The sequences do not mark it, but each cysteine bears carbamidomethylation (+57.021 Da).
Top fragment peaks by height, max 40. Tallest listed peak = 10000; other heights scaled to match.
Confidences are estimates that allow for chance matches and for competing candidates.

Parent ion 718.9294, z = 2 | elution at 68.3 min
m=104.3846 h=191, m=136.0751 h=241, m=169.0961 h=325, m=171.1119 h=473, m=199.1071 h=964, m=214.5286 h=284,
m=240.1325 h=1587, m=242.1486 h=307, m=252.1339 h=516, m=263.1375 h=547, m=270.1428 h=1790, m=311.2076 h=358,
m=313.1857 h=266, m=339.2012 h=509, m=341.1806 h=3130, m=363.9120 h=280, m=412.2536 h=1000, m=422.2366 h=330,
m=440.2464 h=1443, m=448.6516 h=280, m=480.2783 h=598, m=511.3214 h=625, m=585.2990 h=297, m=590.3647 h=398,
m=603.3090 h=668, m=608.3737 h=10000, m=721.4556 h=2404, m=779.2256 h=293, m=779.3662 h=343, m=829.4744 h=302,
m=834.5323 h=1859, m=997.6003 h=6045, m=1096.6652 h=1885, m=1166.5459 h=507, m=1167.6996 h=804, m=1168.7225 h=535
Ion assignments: 511.3214 -> y5; 608.3737 -> y6 +P; 721.4556 -> y7 +L; 834.5323 -> y8 +I; 997.6003 -> y9 +Y; 1096.6652 -> y10 +V; 1167.6996 -> y11 +A; 199.1071 -> b2 +TP; 270.1428 -> b3 +A; 341.1806 -> b4 +A; 440.2464 -> b5 +V; 603.3090 -> b6 +Y; 829.4744 -> b8 +IL; 252.1339 -> b3-18; 422.2366 -> b5-18; 585.2990 -> b6-18; 171.1119 -> a2; 242.1486 -> a3; 313.1857 -> a4; 412.2536 -> a5; 169.0961 -> int. PA; 240.1325 -> int. PAA; 263.1375 -> int. VY; 339.2012 -> int. PAAV; 136.0751 -> immonium Y
Candidates:
  TPAAVYILPPGPLK (99%)
Modifications: none; Formula: C70H113N15O17; Calculated monoisotopic mass: 1435.8439 Da; Backbone bonds with an ion: 8 of 13; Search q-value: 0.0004; Measured neutral mass: 1435.844 Da; Residues whose order the peaks leave open: T1-P2, P10-K14

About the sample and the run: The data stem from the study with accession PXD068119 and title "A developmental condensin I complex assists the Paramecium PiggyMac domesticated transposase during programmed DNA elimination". The sample comes from Paramecium tetraurelia. Proteolytic enzyme: trypsin. The experiment used timsTOF Pro 2 as its mass spectrometer.